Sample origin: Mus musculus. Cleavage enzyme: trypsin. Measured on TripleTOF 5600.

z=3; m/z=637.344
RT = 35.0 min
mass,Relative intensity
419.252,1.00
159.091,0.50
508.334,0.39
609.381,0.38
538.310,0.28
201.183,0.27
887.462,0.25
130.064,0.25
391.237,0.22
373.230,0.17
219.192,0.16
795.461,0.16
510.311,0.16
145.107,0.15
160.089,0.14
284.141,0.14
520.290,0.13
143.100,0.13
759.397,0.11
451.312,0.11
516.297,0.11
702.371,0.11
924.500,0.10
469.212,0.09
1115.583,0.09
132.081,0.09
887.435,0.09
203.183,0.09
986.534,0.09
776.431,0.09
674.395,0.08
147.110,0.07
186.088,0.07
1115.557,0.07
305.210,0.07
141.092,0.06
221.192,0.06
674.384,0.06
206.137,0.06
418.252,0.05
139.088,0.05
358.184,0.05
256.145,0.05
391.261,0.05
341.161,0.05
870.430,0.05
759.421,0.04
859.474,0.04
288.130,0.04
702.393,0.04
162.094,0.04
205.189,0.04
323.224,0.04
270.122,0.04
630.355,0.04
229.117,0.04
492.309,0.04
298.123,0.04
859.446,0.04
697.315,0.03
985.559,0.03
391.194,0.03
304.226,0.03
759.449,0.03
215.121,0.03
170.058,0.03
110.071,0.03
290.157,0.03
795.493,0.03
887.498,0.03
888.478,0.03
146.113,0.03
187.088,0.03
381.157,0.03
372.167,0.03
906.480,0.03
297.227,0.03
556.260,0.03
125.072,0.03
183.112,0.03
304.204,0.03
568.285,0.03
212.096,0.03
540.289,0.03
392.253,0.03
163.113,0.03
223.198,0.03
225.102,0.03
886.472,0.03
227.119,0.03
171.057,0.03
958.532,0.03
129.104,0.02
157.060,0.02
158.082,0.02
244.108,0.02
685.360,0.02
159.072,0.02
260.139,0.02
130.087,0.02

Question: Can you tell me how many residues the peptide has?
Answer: A total of 11 residues.

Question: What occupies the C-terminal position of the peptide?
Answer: Lysine, i.e. K.

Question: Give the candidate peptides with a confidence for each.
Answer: [+304.2054]-NPWGQVEWTGK[+304.2054]
How sure: very strong

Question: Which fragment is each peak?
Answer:
y1 451.31
y2 508.33
y3 609.38
y4 795.46
y5 924.50
b1 419.25
b2 516.30
b3 702.39
b4 759.40
b5 887.46
b6 986.53
b7 1115.58
y5-H2O 906.48
b3-NH3 685.36
b5-NH3 870.43
a1 391.26
a3 674.40
a6 958.53
int PWG 341.16
int WGQ 372.17
int PWGQ 469.21
int PWGQV 568.29
immonium W 159.09
whole tag 305.21

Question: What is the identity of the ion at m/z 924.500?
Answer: The peak at m/z 924.500 comes from y5, that is, the last 5 residues (EWTGK), charge 1+.

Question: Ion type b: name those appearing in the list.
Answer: b1, b2, b3, b4, b5, b6 and b7.

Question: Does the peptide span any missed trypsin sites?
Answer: It has none.

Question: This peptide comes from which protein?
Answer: Calpain-2 catalytic subunit (Capn2, O08529), residues 286 to 296 (not unique: other genes encoding it, 1).